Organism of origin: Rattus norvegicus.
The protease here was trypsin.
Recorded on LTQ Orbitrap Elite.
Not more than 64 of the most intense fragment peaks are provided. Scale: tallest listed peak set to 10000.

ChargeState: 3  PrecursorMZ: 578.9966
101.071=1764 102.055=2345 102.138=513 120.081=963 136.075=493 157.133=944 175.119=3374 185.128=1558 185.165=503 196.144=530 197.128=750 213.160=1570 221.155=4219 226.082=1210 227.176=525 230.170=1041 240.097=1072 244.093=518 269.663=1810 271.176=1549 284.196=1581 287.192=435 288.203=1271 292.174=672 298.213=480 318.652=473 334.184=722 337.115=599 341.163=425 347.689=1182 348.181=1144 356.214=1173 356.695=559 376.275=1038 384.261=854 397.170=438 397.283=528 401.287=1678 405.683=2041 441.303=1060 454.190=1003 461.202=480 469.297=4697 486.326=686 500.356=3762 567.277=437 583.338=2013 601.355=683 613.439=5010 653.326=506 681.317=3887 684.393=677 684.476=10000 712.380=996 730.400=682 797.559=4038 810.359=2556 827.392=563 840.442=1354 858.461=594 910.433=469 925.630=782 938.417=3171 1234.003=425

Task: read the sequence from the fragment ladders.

The neutral mass of the precursor (m/z 578.9966, 3+) is 1733.968 Da.

y ladder (C-terminus first), start = water + proton (19.018):
y1 175.119: +156.101 = R
y2 288.203: +113.084 = L/I
y3 401.287: +113.084 = L/I
y4 500.356: +99.069 = V
y5 613.439: +113.083 = L/I
y6 684.476: +71.037 = A
y7 797.559: +113.083 = L/I
MH+ minus the last y ion: 937.42 = a gap, not read here

b fragments, read from the N-terminus, starting with one proton (1.007):
b1 287.192: +286.185 = G with the terminal +229.16
b2 454.190: +166.998 = S(+79.97)
b3 567.277: +113.087 = L/I
b4 681.317: +114.040 = N
b5 810.359: +129.042 = E
b6 938.417: +128.058 = Q

The sequence assigned to this spectrum is (+229.16)-GS(+79.97)LNEQIALVLIR, and its computed mass is 1733.964 Da. The steps do not tell L from I, so the letters chosen there are not shown by the ladders.

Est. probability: 0.99
Ion assignments:
y6 684.476
y5 613.439
b3-98 469.297
y7 797.559
b4 681.317
y4 500.356
y1 175.119
b6 938.417
b5 810.359
imm(E) 102.055
b4-98 583.338
imm(Q) 101.071
y3 401.287
int ALV 284.196
int LV 213.160
int IA 185.128
y2-17 271.176
b6-98 840.442
y2 288.203
int NE-18 226.082
b2-98 356.214
intact tag 230.170
b2 454.190
b5-98 712.380
int IA-28 157.133
y3-17 384.261
int IALV 397.283
int LI 227.176
int NE 244.093
a4 653.326
int LV-28 185.165
int IAL 298.213
b3 567.277
b1 287.192